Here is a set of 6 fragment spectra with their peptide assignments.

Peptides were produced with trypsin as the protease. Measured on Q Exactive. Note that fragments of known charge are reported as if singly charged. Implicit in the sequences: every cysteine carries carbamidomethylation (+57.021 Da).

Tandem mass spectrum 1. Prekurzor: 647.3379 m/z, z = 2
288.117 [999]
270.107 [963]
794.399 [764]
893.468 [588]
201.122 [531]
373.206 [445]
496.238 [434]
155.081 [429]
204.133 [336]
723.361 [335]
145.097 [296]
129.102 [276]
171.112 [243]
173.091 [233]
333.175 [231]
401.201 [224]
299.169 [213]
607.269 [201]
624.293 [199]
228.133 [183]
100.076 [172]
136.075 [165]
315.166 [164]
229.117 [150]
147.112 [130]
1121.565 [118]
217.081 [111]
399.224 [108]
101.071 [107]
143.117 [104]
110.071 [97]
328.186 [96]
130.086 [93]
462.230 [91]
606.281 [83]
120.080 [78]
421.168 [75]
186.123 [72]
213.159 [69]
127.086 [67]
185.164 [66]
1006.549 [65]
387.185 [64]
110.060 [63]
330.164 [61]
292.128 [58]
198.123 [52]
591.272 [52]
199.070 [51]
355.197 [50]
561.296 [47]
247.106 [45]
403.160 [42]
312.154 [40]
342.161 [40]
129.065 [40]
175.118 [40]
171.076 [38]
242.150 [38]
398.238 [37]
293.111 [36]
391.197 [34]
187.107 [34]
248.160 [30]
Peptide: ATDIVAVQYEGK
Match confidence: 99%
Formula: C57H92N14O20
Calculated monoisotopic mass: 1292.6612 Da
Cleavages seen: 10 of 11
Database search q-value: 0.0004
Annotation:
mz,ion
288.117,b3
270.107,b3-H2O
794.399,y7
893.468,y8
201.122,internal DI-CO
373.206,a4
496.238,y4
155.081,b2-H2O
204.133,y2
723.361,y6
145.097,a2
129.102,y1-H2O
171.112,internal VA
173.091,b2
333.175,y3
401.201,b4
299.169,internal AVQ
607.269,y5-NH3
624.293,y5
228.133,internal VQ
136.075,Y immonium
315.166,y3-H2O
229.117,internal DI
147.112,y1
217.081,internal TD
399.224,internal DIVA
101.071,Q immonium
143.117,internal VA-CO
328.186,internal DIV
130.086,y1-NH3
462.230,internal AVQY
606.281,y5-H2O
421.168,internal QYE
186.123,y2-H2O
213.159,internal IV
185.164,internal IV-CO
1006.549,y9
330.164,internal TDI
292.128,internal QY
199.070,internal TD-H2O
561.296,y10++
403.160,internal QYE-H2O
312.154,internal TDI-H2O
398.238,internal VAVQ
293.111,internal YE
391.197,internal VQY
187.107,y2-NH3

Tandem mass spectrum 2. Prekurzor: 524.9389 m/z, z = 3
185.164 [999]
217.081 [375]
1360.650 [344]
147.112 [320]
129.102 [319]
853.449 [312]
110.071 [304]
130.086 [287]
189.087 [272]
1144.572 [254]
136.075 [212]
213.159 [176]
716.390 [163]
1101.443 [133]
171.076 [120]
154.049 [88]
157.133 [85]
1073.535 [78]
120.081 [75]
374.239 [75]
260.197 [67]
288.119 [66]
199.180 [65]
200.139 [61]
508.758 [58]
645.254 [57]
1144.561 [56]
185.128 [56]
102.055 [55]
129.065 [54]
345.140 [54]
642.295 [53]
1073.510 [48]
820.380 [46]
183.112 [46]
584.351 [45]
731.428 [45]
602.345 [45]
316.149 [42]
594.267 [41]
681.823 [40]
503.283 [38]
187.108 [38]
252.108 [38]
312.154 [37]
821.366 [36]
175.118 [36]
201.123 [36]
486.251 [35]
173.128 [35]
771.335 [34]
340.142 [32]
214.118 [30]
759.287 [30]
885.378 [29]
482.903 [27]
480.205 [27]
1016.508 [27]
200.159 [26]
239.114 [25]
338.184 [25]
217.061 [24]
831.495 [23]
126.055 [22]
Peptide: VLSEAGYHNVENIK
Match confidence: 99%
Formula: C69H109N19O23
Calculated monoisotopic mass: 1571.7944 Da
Cleavages seen: 11 of 13
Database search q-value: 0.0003
Annotation:
mz,ion
185.164,a2
217.081,internal SE
1360.650,y12
147.112,y1
129.102,y1-H2O
853.449,y7
110.071,H immonium
130.086,y1-NH3
189.087,internal SE-CO
1144.572,y10
136.075,Y immonium
213.159,b2
716.390,y6
1073.535,y9
374.239,y3
260.197,y2
288.119,internal SEA
508.758,y8++
102.055,E immonium
129.065,internal AG
345.140,internal SEAG
183.112,internal LS-H2O
602.345,y5
503.283,y4
252.108,internal HN
201.123,internal LS
486.251,y4-NH3
173.128,internal LS-CO
214.118,internal NV
1016.508,y8

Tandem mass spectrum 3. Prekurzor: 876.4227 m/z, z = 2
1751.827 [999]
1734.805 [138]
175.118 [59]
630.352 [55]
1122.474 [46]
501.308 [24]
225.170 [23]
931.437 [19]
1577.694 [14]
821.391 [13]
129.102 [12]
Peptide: RIVYCEGEDENVLR
Match confidence: 90%
Formula: C73H118N22O26S
Calculated monoisotopic mass: 1750.8308 Da
Cleavages seen: 4 of 13
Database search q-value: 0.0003
Annotation:
mz,ion
1751.827,parent
175.118,y1
630.352,y5
1122.474,b9
501.308,y4
931.437,y8
1577.694,b13
821.391,b6

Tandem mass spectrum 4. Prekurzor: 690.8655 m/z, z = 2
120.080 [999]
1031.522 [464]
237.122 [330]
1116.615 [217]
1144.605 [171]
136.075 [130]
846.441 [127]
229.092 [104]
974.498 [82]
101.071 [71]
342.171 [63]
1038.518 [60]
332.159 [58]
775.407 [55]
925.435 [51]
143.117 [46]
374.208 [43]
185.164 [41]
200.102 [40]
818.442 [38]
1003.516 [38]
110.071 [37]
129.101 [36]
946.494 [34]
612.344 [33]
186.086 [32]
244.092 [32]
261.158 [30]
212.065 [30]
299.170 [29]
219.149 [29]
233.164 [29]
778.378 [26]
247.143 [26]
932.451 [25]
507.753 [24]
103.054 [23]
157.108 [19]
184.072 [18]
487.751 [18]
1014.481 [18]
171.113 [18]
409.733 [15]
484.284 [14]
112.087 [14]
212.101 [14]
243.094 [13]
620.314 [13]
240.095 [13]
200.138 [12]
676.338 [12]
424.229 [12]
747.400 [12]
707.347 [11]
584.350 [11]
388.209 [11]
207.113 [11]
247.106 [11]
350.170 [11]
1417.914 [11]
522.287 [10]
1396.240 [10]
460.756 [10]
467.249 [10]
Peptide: VIRDQYAQGLFA
Match confidence: 99%
Formula: C63H97N17O18
Calculated monoisotopic mass: 1379.7197 Da
Cleavages seen: 7 of 11
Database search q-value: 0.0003
Annotation:
mz,ion
120.080,F immonium
1031.522,b9
237.122,y2
1116.615,a10
1144.605,b10
136.075,Y immonium
846.441,b7
974.498,b8
101.071,Q immonium
775.407,b6
143.117,internal GL-CO
185.164,a2
200.102,internal AQ
818.442,a7
612.344,b5
186.086,internal QG
244.092,internal DQ
261.158,internal LF
299.170,internal QGL
233.164,internal LF-CO
507.753,b9-NH3++
487.751,b8++
1014.481,b9-NH3
171.113,internal GL
484.284,b4
112.087,R-NH3 immonium
584.350,a5
388.209,b6++

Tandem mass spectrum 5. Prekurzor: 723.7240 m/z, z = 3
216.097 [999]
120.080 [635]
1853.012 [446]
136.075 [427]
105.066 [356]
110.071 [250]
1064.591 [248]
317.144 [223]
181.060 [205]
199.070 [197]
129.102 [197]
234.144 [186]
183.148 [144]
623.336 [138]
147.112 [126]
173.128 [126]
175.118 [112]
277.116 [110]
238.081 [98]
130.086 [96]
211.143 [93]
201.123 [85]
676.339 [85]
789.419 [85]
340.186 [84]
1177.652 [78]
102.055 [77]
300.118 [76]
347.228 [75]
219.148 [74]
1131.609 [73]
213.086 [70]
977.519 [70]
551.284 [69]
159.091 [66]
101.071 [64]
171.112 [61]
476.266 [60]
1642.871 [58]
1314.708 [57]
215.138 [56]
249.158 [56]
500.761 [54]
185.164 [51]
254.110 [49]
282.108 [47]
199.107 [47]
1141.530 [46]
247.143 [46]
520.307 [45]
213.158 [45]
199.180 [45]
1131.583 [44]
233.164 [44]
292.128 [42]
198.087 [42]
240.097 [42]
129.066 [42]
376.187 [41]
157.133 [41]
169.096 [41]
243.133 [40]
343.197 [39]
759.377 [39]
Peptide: SQTPIEQAHIASAIVFELSK
Match confidence: 90%
Formula: C97H157N25O31
Calculated monoisotopic mass: 2168.1477 Da
Cleavages seen: 9 of 19
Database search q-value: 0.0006
Annotation:
mz,ion
216.097,b2
120.080,F immonium
1853.012,y17
110.071,H immonium
1064.591,y10
317.144,b3
199.070,b2-NH3
129.102,y1-H2O
234.144,y2
183.148,internal PI-CO
623.336,y5
147.112,y1
173.128,internal LS-CO
277.116,internal FE
130.086,y1-NH3
211.143,internal PI
201.123,internal LS
676.339,internal PIEQAH
340.186,internal PIE
102.055,E immonium
300.118,b3-NH3
347.228,y3
219.148,internal VF-CO
101.071,Q immonium
171.112,internal TP-CO
476.266,y4
1642.871,y15
215.138,internal IE-CO
185.164,internal IV-CO
199.107,internal TP
247.143,internal VF
213.158,internal IV
198.087,b2-H2O
376.187,internal VFE
243.133,internal IE
343.197,internal IASA

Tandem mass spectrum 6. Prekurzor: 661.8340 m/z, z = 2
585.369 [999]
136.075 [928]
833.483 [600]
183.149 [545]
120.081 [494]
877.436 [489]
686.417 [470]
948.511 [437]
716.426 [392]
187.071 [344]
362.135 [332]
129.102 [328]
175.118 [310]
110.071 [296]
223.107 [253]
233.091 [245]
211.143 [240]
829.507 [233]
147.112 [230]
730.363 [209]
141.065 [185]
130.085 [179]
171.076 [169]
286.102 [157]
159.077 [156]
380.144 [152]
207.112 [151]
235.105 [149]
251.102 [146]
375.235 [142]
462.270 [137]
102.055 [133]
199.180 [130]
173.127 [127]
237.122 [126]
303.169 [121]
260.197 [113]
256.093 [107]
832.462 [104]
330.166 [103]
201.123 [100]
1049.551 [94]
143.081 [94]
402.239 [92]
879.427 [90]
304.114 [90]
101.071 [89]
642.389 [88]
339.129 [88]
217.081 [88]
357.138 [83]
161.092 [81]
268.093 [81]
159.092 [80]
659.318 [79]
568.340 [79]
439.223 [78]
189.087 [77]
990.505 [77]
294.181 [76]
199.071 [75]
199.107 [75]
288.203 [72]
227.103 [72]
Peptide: ADSTDFTPISLR
Match confidence: 99%
Formula: C57H91N15O21
Calculated monoisotopic mass: 1321.6514 Da
Cleavages seen: 9 of 11
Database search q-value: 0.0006
Annotation:
mz,ion
585.369,y5
833.483,y7
120.081,F immonium
686.417,y6
948.511,y8
187.071,b2
175.118,y1
286.102,internal DST-H2O
159.077,a2
375.235,y3
256.093,b3-H2O
1049.551,y9
304.114,internal DST
357.138,b4-H2O
568.340,y5-NH3
288.203,y2